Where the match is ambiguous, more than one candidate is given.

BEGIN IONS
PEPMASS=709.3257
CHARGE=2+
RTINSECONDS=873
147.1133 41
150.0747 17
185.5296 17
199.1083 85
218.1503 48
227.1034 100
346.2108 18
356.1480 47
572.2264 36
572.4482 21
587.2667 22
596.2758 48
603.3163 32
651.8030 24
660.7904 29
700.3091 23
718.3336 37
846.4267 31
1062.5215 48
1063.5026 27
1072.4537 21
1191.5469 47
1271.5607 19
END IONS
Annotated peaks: 147.1133 -> y1, 218.1503 -> y2, 346.2108 -> y3, 603.3163 -> y5, 718.3336 -> y6, 846.4267 -> y7, 1062.5215 -> y9, 1191.5469 -> y10, 596.2758 -> y10 2+, 660.7904 -> y11 2+, 227.1034 -> b2, 356.1480 -> b3, 572.2264 -> b5, 700.3091 -> b6, 1072.4537 -> b9, 1271.5607 -> b11, 587.2667 -> y10-H2O 2+, 651.8030 -> y11-H2O 2+, 199.1083 -> a2
Possible sequences:
- PEESEKDEQQAK (confidence 99%)
Precursor error: -0.0 ppm
Intensity explained: 90%
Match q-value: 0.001
Termini: one end was not made by the enzyme
Stretches of unproven order: S4-E5, E8-Q9

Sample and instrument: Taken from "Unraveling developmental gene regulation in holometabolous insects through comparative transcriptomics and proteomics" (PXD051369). Sample: Bombyx mori. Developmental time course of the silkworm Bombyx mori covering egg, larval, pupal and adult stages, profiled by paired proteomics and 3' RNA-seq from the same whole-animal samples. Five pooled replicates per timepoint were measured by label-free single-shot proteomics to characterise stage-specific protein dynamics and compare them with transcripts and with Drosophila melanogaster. Sample conditions: material: whole animal; time: egg, freshly laid (white); stage: egg. Peptides were generated by digestion with trypsin. For these measurements the instrument was Orbitrap Exploris 480 and fragmentation was done by HCD.